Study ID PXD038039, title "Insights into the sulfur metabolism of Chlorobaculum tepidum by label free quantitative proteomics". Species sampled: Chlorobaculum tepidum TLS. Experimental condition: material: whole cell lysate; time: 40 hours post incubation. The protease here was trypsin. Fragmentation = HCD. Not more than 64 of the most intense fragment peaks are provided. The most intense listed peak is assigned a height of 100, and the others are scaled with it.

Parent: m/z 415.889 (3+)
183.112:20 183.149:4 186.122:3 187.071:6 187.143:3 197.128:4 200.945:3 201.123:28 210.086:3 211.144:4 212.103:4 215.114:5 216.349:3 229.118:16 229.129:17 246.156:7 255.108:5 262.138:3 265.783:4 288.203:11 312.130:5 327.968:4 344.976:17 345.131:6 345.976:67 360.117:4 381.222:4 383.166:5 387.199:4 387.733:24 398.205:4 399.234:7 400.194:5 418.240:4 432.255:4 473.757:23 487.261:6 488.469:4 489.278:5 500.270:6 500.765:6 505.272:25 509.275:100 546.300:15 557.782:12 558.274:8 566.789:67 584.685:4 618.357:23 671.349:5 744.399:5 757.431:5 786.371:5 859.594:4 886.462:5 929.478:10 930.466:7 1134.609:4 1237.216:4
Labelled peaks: int. DA at 187.071 | a2 at 201.123 | b2 at 229.118 | y2-NH3 at 229.129 | y2 at 246.156 | y7++ at 387.733 | int. AGDR at 400.194 | y4 at 418.240 | y9++ at 473.757 | y5-H2O at 487.261 | y10-H2O++ at 500.270 | y5 at 505.272 | y10++ at 509.275 | y11-H2O++ at 557.782 | y11-NH3++ at 558.274 | y11++ at 566.789 | y6 at 618.357 | y7-NH3 at 757.431 | y9-NH3 at 929.478
Hits: {"LDAGDRISATAR": "99%"}
Theoretical neutral mass: 1244.6473 Da; Bond coverage: 8 of 11; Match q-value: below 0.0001; Source protein: DNA gyrase subunit A (gyrA, Q8KG27); Taxon: Chlorobaculum tepidum